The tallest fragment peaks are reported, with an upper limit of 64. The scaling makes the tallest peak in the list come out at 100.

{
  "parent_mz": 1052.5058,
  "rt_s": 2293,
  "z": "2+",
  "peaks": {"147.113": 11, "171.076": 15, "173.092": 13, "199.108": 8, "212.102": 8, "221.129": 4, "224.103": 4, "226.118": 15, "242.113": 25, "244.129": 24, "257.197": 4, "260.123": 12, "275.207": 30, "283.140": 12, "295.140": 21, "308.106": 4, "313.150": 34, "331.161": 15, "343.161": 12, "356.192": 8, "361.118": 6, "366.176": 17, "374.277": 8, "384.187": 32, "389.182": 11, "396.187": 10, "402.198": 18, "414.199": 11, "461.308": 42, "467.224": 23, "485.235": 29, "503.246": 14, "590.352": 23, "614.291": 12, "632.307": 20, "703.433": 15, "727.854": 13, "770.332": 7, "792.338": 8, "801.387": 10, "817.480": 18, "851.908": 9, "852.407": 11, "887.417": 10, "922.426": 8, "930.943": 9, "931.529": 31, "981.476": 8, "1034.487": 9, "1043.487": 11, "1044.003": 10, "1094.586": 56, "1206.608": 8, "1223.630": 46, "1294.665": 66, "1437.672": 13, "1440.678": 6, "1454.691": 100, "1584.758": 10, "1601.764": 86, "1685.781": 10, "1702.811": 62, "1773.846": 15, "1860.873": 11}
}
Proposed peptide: AATSATFC[+57.0215]AEYNNLESVKK
Estimated probability: 0.99
Calculated monoisotopic mass: 2102.9943 Da; Mass error: +1.3 ppm; Matched intensity: 82%; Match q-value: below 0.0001; From protein: glutamate-1-semialdehyde 2,1-aminomutase (PTTT1_LOCUS9835, A0A8J9S1V9); Organism: Phaeodactylum tricornutum; Residues the ladder does not order: none
Fragment assignments: 1454.691 y12 | 1601.764 y13 | 1294.665 y11 | 1702.811 y14 | 1094.586 y9 | 1223.630 y10 | 461.308 y4 | 313.150 b4-H2O | 384.187 b5-H2O | 931.529 y8 | 275.207 y2 | 485.235 b6-H2O | 242.113 internal ATS-H2O | 244.129 b3 | 590.352 y5 | 632.307 b7-H2O | 817.480 y7 | 402.198 b5 | 226.118 b3-H2O | 703.433 y6 | 331.161 b4 | 1773.846 y15 | 503.246 b6 | 173.092 internal AT | 1437.672 y12-NH3 | 727.854 y12(2+) | 260.123 internal ATS | 147.113 y1 | 1043.487 precursor-H2O(2+) | 852.407 y14(2+) iso1 | 1860.873 y16 | 801.387 y13(2+) | 1685.781 y14-NH3 | 887.417 y15(2+) | 930.943 y16(2+) | 851.908 y14(2+) | 922.426 y16-NH3(2+) | 981.476 y17(2+) | 792.338 b8-H2O | 374.277 y3 | 1206.608 y10-NH3 | 361.118 internal C[+57.0215]AE | 308.106 internal FC[+57.0215] | 257.197 y2-H2O

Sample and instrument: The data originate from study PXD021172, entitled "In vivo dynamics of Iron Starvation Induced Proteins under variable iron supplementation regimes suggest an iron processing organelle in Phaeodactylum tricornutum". Organism: Phaeodactylum tricornutum. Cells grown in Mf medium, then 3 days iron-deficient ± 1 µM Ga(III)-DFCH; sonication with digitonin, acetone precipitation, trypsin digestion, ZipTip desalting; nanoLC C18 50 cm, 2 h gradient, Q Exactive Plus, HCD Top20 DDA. Sample details: material: cells. The proteins were cleaved with trypsin. MS instrument: Q Exactive Plus.